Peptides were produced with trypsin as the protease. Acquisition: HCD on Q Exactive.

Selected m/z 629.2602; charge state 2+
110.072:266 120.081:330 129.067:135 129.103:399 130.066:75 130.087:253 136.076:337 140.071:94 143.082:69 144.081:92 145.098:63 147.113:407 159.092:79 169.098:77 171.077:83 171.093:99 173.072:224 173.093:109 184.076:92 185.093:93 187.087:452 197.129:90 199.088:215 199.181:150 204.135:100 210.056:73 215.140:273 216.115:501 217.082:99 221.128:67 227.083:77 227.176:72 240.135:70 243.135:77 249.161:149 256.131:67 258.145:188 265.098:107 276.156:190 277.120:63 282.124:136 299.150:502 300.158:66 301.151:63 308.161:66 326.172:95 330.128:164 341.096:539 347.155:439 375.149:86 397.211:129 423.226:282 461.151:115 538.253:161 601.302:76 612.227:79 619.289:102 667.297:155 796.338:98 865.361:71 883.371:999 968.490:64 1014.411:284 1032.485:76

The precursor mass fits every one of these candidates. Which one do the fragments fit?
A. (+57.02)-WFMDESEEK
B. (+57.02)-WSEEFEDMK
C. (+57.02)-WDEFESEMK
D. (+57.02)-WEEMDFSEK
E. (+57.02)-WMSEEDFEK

Answer: E
Ion matches (b and y): 3 for A, 2 for B, 2 for C, 3 for D and 9 for E.

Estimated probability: 0.85
Assignments: 120.081 Imm-F, 129.103 y1-H2O, 130.087 y1-NH3, 147.113 y1, 159.092 Imm-W, 216.115 a1, 217.082 internal SE, 258.145 y2-H2O, 276.156 y2, 277.120 internal FE, 347.155 a2, 375.149 b2, 423.226 y3, 461.151 internal SEED, 538.253 y4, 667.297 y5, 796.338 y6, 865.361 y7-H2O, 883.371 y7, 1014.411 y8